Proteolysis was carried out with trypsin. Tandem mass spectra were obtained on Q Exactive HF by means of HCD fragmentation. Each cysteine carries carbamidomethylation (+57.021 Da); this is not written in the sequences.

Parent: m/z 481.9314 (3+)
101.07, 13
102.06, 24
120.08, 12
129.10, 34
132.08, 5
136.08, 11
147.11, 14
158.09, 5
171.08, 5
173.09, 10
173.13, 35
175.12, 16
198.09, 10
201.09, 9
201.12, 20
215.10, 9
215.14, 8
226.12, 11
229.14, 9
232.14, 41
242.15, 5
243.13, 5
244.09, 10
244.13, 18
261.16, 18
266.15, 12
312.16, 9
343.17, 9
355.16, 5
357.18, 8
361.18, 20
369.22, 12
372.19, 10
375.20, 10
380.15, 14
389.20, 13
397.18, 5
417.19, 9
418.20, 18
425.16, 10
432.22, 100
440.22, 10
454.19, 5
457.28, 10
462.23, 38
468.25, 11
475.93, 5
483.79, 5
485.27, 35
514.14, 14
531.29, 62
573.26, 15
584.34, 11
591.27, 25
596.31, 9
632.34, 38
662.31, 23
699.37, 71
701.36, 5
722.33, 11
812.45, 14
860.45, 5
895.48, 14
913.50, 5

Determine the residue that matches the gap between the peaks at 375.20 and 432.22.
The separation is 57.02, consistent with glycine (G) at residue mass 57.02.

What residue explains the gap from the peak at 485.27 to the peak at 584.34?
For a gap of 99.07, the match is valine (V), with residue mass 99.07.

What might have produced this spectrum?
KDQIVDLTVGNNK (0.99)

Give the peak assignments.
101.07	immonium Q
129.10	y1-H2O
147.11	y1
173.13	internal TV-CO
201.12	internal TV
215.10	internal VD
215.14	internal LT
226.12	b2-H2O
242.15	internal QI
244.09	internal DQ
244.13	b2
261.16	y2
266.15	y5++
355.16	b3-NH3
357.18	internal DQI
372.19	b3
375.20	y3
432.22	y4
457.28	a4
468.25	b4-NH3
475.93	prec-H2O+++
485.27	b4
531.29	y5
584.34	b5
632.34	y6
699.37	b6
812.45	b7
860.45	y8
895.48	b8-H2O
913.50	b8